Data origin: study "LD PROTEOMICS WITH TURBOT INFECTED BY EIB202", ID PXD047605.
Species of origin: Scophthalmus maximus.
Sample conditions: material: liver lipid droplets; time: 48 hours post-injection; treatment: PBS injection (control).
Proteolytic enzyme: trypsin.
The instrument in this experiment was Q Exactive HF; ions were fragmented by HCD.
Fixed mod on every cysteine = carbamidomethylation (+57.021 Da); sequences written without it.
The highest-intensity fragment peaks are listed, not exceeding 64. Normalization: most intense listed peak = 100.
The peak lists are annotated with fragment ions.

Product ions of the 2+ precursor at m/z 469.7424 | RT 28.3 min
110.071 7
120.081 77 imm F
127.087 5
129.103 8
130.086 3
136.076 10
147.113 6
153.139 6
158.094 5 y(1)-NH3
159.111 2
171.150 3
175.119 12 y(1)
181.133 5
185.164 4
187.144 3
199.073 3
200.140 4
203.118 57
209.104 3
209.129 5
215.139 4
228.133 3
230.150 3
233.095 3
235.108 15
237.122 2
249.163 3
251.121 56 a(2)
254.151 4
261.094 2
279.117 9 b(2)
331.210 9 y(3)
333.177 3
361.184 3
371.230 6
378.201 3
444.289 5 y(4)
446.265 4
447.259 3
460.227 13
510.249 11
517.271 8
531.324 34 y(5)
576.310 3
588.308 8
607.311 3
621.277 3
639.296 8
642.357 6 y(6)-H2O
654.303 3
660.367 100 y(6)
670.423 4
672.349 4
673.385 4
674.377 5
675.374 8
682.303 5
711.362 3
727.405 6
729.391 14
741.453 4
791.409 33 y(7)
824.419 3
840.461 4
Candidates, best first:
1. FMESLGVR | 99%
Backbone bonds with an ion: 6 of 7
Order not fixed by the main ion series: G6-V7